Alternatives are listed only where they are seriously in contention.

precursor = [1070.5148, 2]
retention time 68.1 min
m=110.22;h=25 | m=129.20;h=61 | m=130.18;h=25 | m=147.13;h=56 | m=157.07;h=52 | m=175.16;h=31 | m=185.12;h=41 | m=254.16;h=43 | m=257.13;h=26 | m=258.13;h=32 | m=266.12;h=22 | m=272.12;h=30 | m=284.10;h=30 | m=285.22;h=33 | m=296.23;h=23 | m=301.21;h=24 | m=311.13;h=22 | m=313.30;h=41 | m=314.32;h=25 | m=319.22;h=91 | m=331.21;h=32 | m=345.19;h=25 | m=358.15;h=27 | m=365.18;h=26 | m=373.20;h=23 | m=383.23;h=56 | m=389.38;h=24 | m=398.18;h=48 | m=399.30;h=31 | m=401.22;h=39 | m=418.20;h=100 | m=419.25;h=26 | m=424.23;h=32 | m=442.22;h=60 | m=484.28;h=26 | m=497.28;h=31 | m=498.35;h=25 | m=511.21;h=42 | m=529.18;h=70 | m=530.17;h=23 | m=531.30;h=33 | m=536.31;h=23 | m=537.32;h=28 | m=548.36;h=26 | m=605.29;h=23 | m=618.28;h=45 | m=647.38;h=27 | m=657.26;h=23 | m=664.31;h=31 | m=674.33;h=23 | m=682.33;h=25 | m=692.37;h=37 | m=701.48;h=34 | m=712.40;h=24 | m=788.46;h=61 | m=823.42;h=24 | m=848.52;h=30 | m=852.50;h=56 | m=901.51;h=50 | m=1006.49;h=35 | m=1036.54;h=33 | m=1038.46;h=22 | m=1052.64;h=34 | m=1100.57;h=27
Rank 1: SPSEQYGVQQALSM[+15.9949]SLVGDK
Probability: 99%
PTMs: oxidation on M14
Molecular formula: C90H146N24O34S
Theoretical neutral mass: 2139.0154 Da
Precursor mass error: -0.2 ppm
Matched intensity: 47%
Precursor neutral mass: 2139.015 Da
Order taken from the database: S1-P2, G7-V8, A11-L12, S13-M14, G18-D19
Peak annotations:
- y1-H2O, 129.20
- y1, 147.13
- a2, 157.07
- b2, 185.12
- b3-H2O, 254.16
- b3, 272.12
- y3-H2O, 301.21
- y3, 319.22
- a4, 373.20
- b4-H2O, 383.23
- b4, 401.22
- y4, 418.20
- y4 isotope, 419.25
- b5-H2O, 511.21
- b5, 529.18
- b5 isotope, 530.17
- y5, 531.30
- y6, 618.28
- a6, 664.31
- b6-H2O, 674.33
- b6, 692.37
- b8, 848.52
- y8, 852.50
- y10, 1036.54

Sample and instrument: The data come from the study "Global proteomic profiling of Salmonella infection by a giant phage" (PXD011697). Conditions of this sample: organism: Salmonella enterica serovar Typhimurium; material: cells; medium: M9CA medium with glucose. Digested with trypsin. The instrument in this experiment was Orbitrap Fusion Lumos. Fragment tolerance: 0.5 m/z.